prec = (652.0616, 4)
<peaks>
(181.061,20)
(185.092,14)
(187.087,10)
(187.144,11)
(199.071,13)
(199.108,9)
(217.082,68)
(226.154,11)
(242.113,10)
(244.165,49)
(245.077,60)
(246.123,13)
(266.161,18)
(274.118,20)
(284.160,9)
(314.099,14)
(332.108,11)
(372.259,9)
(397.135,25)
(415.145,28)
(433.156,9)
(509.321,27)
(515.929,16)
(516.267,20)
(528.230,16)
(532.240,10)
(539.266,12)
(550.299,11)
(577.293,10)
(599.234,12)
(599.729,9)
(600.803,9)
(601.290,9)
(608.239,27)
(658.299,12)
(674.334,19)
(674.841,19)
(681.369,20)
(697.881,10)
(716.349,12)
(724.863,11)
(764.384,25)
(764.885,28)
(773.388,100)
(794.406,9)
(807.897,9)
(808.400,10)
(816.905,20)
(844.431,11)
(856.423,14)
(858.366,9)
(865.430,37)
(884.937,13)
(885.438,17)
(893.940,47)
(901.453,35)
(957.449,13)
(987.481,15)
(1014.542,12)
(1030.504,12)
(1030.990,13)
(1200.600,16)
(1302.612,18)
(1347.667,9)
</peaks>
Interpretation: DESTISWGPSPTFGELGYGDHKPK (confidence 99%)
Backbone bonds with an ion: 18 of 23 | Precursor neutral mass: 2604.217 Da
Fragment ions: [(244.165, "y2"), (372.259, "y3"), (509.321, "y4"), (681.369, "y6"), (844.431, "y7"), (901.453, "y8"), (1014.542, "y9"), (1200.600, "y11"), (600.803, "y11^2"), (1347.667, "y12"), (674.334, "y12^2"), (724.863, "y13^2"), (773.388, "y14^2"), (515.929, "y14^3"), (816.905, "y15^2"), (865.430, "y16^2"), (577.293, "y16^3"), (893.940, "y17^2"), (1030.504, "y19^2"), (245.077, "b2"), (332.108, "b3"), (433.156, "b4"), (226.154, "y2-H2O"), (716.349, "y13-NH3^2"), (764.384, "y14-H2O^2"), (807.897, "y15-H2O^2"), (856.423, "y16-H2O^2"), (884.937, "y17-H2O^2"), (314.099, "b3-H2O"), (415.145, "b4-H2O"), (528.230, "b5-H2O"), (858.366, "b8-H2O"), (217.082, "a2"), (185.092, "int. PS"), (199.108, "int. PT"), (242.113, "int. GPS"), (246.123, "int. SW-CO"), (266.161, "int. HK"), (274.118, "int. SW"), (532.240, "int. PTFGE"), (516.267, "y14^3 13C"), (674.841, "y12^2 13C"), (764.885, "y14-H2O^2 13C"), (808.400, "y15-H2O^2 13C"), (885.438, "y17-H2O^2 13C")]

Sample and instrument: Sample species: Homo sapiens. Sample details: material: peripheral blood mononuclear cell nuclear extract; treatment: none (nuclear proteome); extract: nuclear extract, FASP digest; method: label-free, SAX fractionation; fraction: SAX pH 3. Fragmentation by HCD.